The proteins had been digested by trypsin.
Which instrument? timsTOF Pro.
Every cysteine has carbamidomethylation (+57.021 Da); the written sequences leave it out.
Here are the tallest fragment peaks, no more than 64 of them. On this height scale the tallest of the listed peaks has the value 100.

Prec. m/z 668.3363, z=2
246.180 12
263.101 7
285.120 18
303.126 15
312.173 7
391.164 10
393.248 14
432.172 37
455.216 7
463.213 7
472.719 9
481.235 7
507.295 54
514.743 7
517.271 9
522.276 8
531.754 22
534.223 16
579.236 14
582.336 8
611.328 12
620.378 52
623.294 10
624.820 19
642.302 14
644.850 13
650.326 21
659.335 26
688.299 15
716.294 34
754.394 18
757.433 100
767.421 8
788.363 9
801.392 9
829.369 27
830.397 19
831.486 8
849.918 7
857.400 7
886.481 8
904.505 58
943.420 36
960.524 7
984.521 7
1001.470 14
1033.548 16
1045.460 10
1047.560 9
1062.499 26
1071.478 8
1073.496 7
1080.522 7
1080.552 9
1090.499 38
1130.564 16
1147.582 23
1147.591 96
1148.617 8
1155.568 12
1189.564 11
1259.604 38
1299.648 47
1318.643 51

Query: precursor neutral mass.
Using (m/z − 1.00728) × 2, the mass is 1334.658 Da.

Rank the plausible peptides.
{"STNEFHLNFVK": "high"}

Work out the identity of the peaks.
y2	246.180
y3	393.248
y4	507.295
y5	620.378
y6	757.433
y7	904.505
y8	1033.548
y8²⁺	517.271
y9	1147.591
y10²⁺	624.820
b3	303.126
b4	432.172
b5	579.236
b6	716.294
b7	829.369
b8	943.420
b9	1090.499
b10	1189.564
y9-NH3	1130.564
b3-H2O	285.120
b8-H2O²⁺	463.213
a6	688.299
a7	801.392
a9	1062.499
p-H2O²⁺	659.335

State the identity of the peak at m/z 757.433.
The peak at m/z 757.433 belongs to y6, i.e. the last 6 residues (HLNFVK), charge 1+.

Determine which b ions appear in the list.
b3, b4, b5, b6, b7, b8, b9 and b10.